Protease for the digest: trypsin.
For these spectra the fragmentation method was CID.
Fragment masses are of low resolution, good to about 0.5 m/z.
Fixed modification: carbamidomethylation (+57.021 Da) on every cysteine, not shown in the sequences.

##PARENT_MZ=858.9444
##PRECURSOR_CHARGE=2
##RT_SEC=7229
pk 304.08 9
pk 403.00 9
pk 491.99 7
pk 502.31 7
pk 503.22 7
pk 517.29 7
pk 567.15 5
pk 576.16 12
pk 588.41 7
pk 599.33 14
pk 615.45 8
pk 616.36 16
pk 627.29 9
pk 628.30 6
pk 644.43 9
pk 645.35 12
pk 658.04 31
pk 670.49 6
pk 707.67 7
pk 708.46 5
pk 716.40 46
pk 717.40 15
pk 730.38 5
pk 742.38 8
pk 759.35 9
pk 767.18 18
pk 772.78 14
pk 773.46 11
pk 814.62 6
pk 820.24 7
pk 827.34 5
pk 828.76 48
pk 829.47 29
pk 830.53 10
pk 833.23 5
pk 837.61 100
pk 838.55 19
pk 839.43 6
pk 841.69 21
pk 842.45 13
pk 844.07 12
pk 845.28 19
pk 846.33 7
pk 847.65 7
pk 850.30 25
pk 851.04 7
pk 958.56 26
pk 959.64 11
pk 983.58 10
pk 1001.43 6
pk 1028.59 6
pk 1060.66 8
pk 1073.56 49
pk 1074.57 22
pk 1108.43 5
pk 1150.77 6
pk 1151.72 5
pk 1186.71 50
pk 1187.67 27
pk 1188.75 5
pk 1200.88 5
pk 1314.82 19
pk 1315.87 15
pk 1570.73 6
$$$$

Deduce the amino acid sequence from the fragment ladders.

Precursor: m/z 858.9444; charge: 2+; neutral mass: 1715.874 Da.

y series read C-terminus first; origin at water plus a proton (19.018):
y? 517.29: +498.27 = residues left unassigned
y? 645.35: +128.06 = K/Q
y? 716.40: +71.05 = A
y? 829.47: +113.07 = L/I
y? 958.56: +129.09 = E
y? 1073.56: +115.00 = D
y? 1186.71: +113.15 = L/I
y? 1314.82: +128.11 = K/Q
Step from the last y ion to MH+: 402.06 = residues left unassigned

The b series goes from the N-terminus, and its starting value is a proton (1.007):
b2 304.08: +303.07 = a gap that fits F + R, or M(+15.99) + R (order open)
b? 644.43: +340.35 = residues left unassigned
b? 759.35: +114.92 = D
b? 1001.43: +242.08 = a gap that fits E + L/I, or K/Q + N (order open)
b? 1570.73: +569.30 = residues left unassigned
Gap from the last b ion to MH+ - H2O: 128.14 = K/Q

Between the cleavages of b 304.08 and y 1314.82, by the precursor mass: 98.99 = V
Between the cleavages of b 1570.73 and y 517.29, by the precursor mass: 370.13 = residues left unassigned

Reading, N- to C-terminus: [gap 303.07]V(K/Q)LDELA(K/Q)[gap 370.13](K/Q) (unresolved stretches are given as masses). L = Leu or Ile.

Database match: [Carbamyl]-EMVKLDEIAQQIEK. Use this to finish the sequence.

Gap 303.07 -> [Carbamyl]-EM (303.089)
Gap 370.13 -> QIE (370.185)
Calculated mass 1715.876 Da; observed 1715.874 Da.

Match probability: 85%
Peak annotations: 304.08 = b2, 503.22 = a4, 517.29 = y4, 616.36 = a5, 627.29 = b5-NH3, 644.43 = b5, 645.35 = y5, 658.04 = y11^2, 707.67 = y12^2, 716.40 = y6, 717.40 = y6 isotope, 742.38 = b6-NH3, 759.35 = b6, 829.47 = y7, 830.53 = y7 isotope, 958.56 = y8, 959.64 = y8 isotope, 983.58 = b8-H2O, 1001.43 = b8, 1073.56 = y9, 1074.57 = y9 isotope, 1186.71 = y10, 1187.67 = y10 isotope, 1314.82 = y11, 1315.87 = y11 isotope, 1570.73 = b13